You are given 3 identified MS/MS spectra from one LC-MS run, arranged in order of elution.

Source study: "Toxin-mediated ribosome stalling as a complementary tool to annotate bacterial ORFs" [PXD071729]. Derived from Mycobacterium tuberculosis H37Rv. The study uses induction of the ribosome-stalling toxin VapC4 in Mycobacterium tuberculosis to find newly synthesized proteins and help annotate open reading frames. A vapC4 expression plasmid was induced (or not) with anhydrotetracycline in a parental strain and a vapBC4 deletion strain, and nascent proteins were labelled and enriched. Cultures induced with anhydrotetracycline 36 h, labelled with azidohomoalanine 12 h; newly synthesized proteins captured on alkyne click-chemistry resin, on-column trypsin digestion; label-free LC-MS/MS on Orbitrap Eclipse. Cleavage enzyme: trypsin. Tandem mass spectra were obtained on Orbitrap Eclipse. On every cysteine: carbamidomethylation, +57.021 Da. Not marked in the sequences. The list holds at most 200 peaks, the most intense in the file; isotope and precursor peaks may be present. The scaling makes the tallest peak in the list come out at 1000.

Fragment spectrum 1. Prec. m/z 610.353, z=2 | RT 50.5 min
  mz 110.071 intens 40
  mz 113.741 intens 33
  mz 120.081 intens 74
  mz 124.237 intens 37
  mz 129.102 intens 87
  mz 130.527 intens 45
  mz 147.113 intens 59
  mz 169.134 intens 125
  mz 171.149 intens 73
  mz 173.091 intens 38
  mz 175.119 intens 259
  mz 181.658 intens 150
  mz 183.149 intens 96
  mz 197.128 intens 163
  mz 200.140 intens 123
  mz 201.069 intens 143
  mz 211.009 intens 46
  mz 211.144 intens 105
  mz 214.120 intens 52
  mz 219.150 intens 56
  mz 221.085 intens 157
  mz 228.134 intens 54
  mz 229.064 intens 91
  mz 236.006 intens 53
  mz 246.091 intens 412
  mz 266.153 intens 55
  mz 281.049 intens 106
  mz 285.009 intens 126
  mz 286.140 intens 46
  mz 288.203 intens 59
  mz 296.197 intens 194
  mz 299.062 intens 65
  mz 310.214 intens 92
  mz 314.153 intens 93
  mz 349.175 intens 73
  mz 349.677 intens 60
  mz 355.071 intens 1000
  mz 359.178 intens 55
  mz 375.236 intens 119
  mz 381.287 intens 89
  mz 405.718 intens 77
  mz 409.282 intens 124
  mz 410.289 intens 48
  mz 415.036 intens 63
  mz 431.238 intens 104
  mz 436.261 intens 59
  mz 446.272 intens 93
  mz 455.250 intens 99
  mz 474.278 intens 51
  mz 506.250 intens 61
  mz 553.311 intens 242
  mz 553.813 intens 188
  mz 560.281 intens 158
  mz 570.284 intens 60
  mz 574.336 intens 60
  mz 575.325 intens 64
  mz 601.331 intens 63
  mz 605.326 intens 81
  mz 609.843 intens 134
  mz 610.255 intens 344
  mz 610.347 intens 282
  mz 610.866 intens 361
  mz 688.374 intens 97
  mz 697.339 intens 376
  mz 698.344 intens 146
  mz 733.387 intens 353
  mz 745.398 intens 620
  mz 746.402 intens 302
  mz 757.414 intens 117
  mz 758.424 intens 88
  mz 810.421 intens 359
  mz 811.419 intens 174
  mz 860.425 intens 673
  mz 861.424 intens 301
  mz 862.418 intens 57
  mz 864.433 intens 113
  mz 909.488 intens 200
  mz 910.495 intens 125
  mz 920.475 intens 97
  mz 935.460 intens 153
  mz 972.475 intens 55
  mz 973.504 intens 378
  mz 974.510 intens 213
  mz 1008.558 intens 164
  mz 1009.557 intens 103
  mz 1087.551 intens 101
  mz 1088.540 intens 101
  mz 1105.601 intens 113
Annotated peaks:
- 175.119: y1+
- 431.238: y4+
- 560.281: y5+
- 697.339: y6+
- 349.175: y6++
- 810.421: y7+
- 405.718: y7++
- 909.488: y8+
- 455.250: y8++
- 1008.558: y9+
- 1105.601: y10+
- 553.311: y10++
- 211.144: b2+
- 310.214: b3+
- 409.282: b4+
- 183.149: a2+
- 381.287: a4+
- 601.331: prec-NH3++
- 296.197: internal PVV
- 110.071: immonium H
- 349.677: y6++ M+1
- 410.289: b4+ M+1
- 553.813: y10++ M+1
- 698.344: y6+ M+1
- 811.419: y7+ M+1
- 910.495: y8+ M+1
- 1009.557: y9+ M+1
Sequences that fit: {"IPVVIHEANAR with an M+1 precursor": "very high"}
PTMs: none; Share of listed intensity explained: 29%; Cleavages seen: 8 of 10

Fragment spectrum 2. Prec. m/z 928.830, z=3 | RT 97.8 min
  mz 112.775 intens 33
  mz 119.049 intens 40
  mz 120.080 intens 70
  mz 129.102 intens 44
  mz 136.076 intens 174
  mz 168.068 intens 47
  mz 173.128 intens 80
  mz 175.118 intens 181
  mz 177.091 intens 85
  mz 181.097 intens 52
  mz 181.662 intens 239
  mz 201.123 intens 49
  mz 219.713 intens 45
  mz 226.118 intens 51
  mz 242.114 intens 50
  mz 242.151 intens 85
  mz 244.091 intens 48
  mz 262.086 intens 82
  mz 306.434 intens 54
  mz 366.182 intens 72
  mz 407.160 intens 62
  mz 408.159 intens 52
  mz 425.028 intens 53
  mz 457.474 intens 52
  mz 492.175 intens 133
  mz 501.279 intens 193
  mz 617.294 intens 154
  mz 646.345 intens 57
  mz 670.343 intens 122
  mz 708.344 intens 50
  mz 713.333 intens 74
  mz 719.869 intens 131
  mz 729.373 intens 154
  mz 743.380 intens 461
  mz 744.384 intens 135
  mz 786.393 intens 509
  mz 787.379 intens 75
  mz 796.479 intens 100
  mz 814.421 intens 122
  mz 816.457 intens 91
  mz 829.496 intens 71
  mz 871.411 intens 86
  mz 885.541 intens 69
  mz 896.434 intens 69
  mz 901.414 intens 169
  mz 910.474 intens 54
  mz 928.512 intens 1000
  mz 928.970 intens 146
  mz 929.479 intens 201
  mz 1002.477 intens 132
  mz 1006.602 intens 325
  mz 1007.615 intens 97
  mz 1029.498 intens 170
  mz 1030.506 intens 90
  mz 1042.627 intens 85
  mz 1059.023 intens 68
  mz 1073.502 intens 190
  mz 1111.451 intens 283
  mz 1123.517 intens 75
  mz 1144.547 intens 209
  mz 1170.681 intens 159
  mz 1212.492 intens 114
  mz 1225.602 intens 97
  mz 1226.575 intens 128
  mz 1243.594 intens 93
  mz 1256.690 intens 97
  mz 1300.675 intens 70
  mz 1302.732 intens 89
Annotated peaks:
- 175.118: y1+
- 743.380: y8+
- 814.421: y9+
- 1029.498: y11+
- 1300.675: y14+
- 708.344: y15++
- 871.411: y18++
- 646.345: b5+
- 816.457: b7+
- 1042.627: b9+
- 1170.681: b10+
- 501.279: b4-NH3+
- 226.118: internal PAG
- 120.080: immonium F
- 744.384: y8+ M+1
- 1030.506: y11+ M+1
Sequences that fit: {"KFLEQLGILQPTDTGITNAPAGSAQGR with an M+1 precursor": "high"}
PTMs: none; Share of listed intensity explained: 24%; Cleavages seen: 10 of 26

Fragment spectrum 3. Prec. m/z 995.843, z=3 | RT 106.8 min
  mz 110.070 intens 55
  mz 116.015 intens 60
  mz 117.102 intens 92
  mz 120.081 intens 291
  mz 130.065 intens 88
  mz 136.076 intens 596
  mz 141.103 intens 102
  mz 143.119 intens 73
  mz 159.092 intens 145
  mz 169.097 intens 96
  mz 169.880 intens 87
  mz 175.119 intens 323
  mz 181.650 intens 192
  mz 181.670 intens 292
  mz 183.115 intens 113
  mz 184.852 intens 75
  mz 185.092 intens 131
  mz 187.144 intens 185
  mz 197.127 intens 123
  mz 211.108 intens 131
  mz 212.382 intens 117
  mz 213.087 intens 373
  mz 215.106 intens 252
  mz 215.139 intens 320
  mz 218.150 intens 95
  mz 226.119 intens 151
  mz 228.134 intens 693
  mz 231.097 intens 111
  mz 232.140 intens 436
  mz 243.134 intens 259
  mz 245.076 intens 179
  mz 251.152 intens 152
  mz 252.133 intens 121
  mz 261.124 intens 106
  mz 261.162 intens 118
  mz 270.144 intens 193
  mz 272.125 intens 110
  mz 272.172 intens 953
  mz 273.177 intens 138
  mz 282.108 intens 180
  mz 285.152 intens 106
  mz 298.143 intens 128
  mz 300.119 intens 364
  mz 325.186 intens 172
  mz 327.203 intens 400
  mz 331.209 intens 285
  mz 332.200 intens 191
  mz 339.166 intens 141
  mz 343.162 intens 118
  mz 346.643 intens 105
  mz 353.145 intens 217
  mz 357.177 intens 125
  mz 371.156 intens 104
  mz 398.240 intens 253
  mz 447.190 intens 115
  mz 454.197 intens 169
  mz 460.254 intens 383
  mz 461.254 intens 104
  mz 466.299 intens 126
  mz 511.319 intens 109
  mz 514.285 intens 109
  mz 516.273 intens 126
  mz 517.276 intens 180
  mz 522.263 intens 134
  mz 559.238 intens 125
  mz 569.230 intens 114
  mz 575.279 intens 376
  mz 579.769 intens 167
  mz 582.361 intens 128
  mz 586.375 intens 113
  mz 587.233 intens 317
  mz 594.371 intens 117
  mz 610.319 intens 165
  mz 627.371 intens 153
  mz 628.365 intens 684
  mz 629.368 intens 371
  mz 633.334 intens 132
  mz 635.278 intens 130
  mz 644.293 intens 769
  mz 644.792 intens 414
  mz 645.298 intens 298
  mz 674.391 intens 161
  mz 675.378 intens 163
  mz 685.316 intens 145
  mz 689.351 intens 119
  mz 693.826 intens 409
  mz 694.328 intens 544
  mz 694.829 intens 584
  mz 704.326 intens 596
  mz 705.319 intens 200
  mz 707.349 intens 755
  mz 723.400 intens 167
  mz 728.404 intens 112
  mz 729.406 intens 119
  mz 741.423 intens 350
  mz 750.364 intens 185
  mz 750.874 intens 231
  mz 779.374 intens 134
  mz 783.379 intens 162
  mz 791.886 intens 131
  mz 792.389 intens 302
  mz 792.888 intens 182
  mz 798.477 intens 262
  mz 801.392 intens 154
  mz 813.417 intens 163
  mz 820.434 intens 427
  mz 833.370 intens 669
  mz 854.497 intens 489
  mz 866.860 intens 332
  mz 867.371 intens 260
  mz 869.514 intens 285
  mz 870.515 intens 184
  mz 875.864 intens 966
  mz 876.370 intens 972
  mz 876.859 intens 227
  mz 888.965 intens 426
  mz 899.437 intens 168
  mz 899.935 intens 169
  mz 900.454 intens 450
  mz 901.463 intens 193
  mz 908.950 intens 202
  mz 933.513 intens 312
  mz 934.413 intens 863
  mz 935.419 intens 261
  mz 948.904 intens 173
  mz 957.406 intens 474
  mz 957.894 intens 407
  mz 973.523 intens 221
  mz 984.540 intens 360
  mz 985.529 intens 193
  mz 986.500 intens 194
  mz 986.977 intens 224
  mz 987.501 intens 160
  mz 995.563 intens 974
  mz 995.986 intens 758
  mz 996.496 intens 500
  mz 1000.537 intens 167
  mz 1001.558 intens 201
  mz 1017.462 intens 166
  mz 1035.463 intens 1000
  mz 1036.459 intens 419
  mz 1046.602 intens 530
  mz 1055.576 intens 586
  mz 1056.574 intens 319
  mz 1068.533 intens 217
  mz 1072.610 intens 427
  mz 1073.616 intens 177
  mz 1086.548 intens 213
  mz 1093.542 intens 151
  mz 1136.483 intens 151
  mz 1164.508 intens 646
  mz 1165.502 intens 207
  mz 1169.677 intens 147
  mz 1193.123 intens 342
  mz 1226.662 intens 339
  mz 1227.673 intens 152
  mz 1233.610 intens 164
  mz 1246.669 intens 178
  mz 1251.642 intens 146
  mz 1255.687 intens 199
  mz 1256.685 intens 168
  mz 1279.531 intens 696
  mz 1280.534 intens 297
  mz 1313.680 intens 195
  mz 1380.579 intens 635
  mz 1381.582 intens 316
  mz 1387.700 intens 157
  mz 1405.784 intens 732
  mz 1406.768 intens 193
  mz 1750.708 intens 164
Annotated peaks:
- 218.150: y2+
- 628.365: y6+
- 798.477: y8+
- 869.514: y9+
- 984.540: y10+
- 1055.576: y11+
- 1255.687: y13+
- 251.152: b2+
- 522.263: b9++
- 579.769: b10++
- 644.293: b11++
- 693.826: b12++
- 750.364: b13++
- 1093.542: b20++
- 514.285: y5-NH3+
- 783.379: b7-H2O+
- 635.278: b11-H2O++
- 685.316: b12-NH3++
- 791.886: b14-H2O++
- 792.389: b14-NH3++
- 899.437: b16-H2O++
- 110.070: immonium H
- 629.368: y6+ M+1
- 644.792: b11++ M+1
- 645.298: b11++ M+2
- 694.328: b12++ M+1
- 694.829: b12++ M+2
- 792.888: b14-NH3++ M+1
- 870.515: y9+ M+1
- 899.935: b16-H2O++ M+1
- 1056.574: y11+ M+1
- 1256.685: y13+ M+1
Sequences that fit: {"IHNQGNHELDEVITQSLADAGLPAELAK with an M+2 precursor": "high"}
PTMs: none; Share of listed intensity explained: 19%; Cleavages seen: 13 of 27